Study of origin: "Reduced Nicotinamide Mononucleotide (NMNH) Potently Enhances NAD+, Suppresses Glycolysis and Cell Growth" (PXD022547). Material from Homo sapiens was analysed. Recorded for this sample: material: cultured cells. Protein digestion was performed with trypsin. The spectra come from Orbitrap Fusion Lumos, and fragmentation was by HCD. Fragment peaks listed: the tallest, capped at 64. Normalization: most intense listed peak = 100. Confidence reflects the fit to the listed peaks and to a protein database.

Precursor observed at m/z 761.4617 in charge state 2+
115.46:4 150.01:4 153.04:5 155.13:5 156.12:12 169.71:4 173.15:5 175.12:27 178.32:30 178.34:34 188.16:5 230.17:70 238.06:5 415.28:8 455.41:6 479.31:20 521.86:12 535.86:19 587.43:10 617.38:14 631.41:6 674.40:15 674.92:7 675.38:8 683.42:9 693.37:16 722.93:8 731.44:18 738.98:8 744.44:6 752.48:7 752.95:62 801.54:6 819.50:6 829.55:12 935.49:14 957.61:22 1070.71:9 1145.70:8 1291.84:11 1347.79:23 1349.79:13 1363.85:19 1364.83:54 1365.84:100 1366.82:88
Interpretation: [+229.1629]-K[+229.1629]LEQLYNR - 98%
Modified residues: a TMT 6/10/11-plex tag on the N-terminus and a TMT 6/10/11-plex tag on K1; Elemental formula: C63[13C]8H118N16[15N]2O18; Theoretical neutral mass: 1520.9081 Da; Mass error: +0.5 ppm; Explained intensity: 39%; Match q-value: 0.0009; Protein match: DCN1-like protein 1 (DCUN1D1, Q96GG9); Species: Homo sapiens; Observed mass: 1520.909 Da; Residues the ladder does not order: L2-E3
Annotated peaks: {"175.12": "y1", "230.17": "cleaved tag", "479.31": "b4^2", "535.86": "b5^2", "587.43": "b1", "617.38": "b6^2", "674.40": "b7^2", "693.37": "y5", "752.95": "parent-17^2", "829.55": "b3", "935.49": "y7", "957.61": "b4", "1070.71": "b5", "1347.79": "b7"}